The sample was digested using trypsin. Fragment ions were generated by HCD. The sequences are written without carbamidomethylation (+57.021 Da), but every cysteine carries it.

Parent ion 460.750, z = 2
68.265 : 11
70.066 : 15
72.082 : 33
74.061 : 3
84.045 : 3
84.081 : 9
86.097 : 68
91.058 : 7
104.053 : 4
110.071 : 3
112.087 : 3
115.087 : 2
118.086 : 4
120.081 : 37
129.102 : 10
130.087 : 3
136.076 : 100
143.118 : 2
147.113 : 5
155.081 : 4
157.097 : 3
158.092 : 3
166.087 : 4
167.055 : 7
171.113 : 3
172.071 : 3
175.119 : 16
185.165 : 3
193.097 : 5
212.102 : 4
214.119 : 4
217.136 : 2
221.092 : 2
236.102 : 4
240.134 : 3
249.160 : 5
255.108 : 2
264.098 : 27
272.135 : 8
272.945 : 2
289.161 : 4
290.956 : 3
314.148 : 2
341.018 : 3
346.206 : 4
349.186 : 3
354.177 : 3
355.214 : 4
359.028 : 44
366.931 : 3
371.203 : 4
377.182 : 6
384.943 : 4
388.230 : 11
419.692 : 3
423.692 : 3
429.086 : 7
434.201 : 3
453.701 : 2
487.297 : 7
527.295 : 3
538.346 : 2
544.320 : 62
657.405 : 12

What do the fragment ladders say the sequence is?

A precursor at m/z 460.750 with charge 2+ means a neutral mass of 919.485 Da.

y series from the C-terminal end, starting value H2O + H+ (19.018):
y1 175.119: +156.101 = R
y2 289.161: +114.042 = N
y3 388.230: +99.069 = V
y4 487.297: +99.067 = V
y5 544.320: +57.023 = G
y6 657.405: +113.085 = L/I
From the final y ion to the whole peptide (MH+): 263.09 = an open gap

b series, reading in from the N-terminus, initial value a proton (1.007):
b ion 264.098: +263.091 = an open gap
b ion 377.182: +113.084 = L/I
b ion 434.201: +57.019 = G

Result: <263.091>LGVVNR, incomplete where a mass is shown. L is written for L/I.

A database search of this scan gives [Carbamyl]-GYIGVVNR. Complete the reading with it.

263.091 = [Carbamyl]-GY (calculated 263.091)
Total: 919.488 Da calculated, 919.485 Da from the precursor.

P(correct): 0.99
Marked peaks:
ion	m/z
Y immonium	136.076
L/I immonium	86.097
y(5)	544.320
V immonium	72.082
b(2)	264.098
y(1)	175.119
y(6)	657.405
y(3)	388.230
int GV-CO	129.102
y(2)-NH3	272.135
y(4)	487.297
b(3)	377.182
y(3)-NH3	371.203
a(2)	236.102
int VN	214.119
y(2)	289.161
y(1)-NH3	158.092
int IG	171.113
R-NH3 immonium	112.087
y(5)-NH3	527.295
a(3)	349.186
int GV	157.097
b(4)	434.201
int IG-CO	143.118